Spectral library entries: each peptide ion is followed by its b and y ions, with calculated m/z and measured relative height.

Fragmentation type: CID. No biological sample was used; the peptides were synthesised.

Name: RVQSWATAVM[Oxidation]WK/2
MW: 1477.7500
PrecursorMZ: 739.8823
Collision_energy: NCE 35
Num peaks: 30
256.177 1 b2
333.192 33 y2
376.194 1 y6²⁺
384.235 5 b3
415.219 3 b7²⁺
450.738 6 b8²⁺
471.267 5 b4
480.228 42 y3
500.272 6 b9²⁺
504.752 1 y8²⁺
548.268 6 y9²⁺
573.790 9 b10²⁺
579.296 14 y4
612.298 3 y10²⁺
650.333 15 y5
657.347 19 b5
661.832 1 y11²⁺
666.830 6 b11²⁺
728.384 26 b6
751.381 9 y6
822.418 9 y7
829.432 22 b7
900.469 40 b8
999.537 100 b9
1008.497 3 y8
1095.529 5 y9
1146.572 81 b10
1223.588 2 y10
1322.656 4 y11
1332.652 22 b11

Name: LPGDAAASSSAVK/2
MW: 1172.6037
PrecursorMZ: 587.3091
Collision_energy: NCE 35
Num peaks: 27
211.144 2 b2
246.181 1 y2
268.166 1 b3
317.218 1 y3
325.179 1 y7²⁺
383.193 7 b4
396.217 1 y9²⁺
404.250 1 y4
453.730 1 y10²⁺
454.230 4 b5
482.241 1 y11²⁺
491.282 3 y5
525.267 3 b6
530.767 100 y12²⁺
578.314 16 y6
596.304 1 b7
649.352 16 y7
683.336 1 b8
720.389 17 y8
770.368 1 b9
791.426 13 y9
857.400 1 b10
906.453 3 y10
928.437 2 b11
963.474 19 y11
1027.505 3 b12
1060.527 3 y12

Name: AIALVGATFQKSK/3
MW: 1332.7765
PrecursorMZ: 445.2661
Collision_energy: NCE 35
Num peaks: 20
147.113 1 y1
185.128 7 b2
234.145 1 y2
256.166 1 b3
319.187 1 y5²⁺
362.240 1 y3
369.250 1 b4
405.229 1 y7²⁺
433.740 3 y8²⁺
468.318 1 b5
483.274 5 y9²⁺
490.298 1 y4
525.340 1 b6
539.816 6 y10²⁺
575.335 100 y11²⁺
594.343 1 b12²⁺
596.377 1 b7
631.877 1 y12²⁺
697.424 1 b8
738.414 1 y6

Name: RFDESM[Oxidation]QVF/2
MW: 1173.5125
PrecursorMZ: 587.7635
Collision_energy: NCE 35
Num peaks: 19
166.086 1 y1
265.155 6 y2
304.177 1 b2
318.143 1 b5²⁺
391.661 1 b6²⁺
393.213 1 y3
419.204 1 b3
455.690 13 b7²⁺
505.224 100 b8²⁺
540.249 1 y4
548.246 2 b4
627.281 1 y5
635.278 1 b5
756.323 1 y6
782.314 3 b6
871.350 1 y7
910.372 17 b7
1009.441 10 b8
1018.419 1 y8

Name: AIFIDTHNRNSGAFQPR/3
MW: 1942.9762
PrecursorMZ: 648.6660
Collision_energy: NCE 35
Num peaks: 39
185.128 1 b2
272.172 1 y2
274.153 1 y4²⁺
332.197 7 b3
338.182 1 y6²⁺
400.230 1 y3
445.281 2 b4
456.732 1 b8²⁺
516.770 6 y9²⁺
534.783 2 b9²⁺
547.299 4 y4
560.308 2 b5
573.792 9 y10²⁺
591.804 6 b10²⁺
618.336 4 y5
635.320 7 b11²⁺
642.321 10 y11²⁺
661.356 1 b6
663.831 1 b12²⁺
675.357 5 y6
692.845 33 y12²⁺
699.350 4 b13²⁺
750.359 64 y13²⁺
762.389 3 y7
772.884 1 b14²⁺
798.414 8 b7
806.901 45 y14²⁺
836.913 2 b15²⁺
876.432 3 y8
880.435 100 y15²⁺
885.440 1 b16²⁺
912.457 1 b8
936.977 1 y16²⁺
1032.533 1 y9
1068.558 1 b9
1146.576 1 y10
1182.601 1 b10
1397.692 1 b13
1544.760 1 b14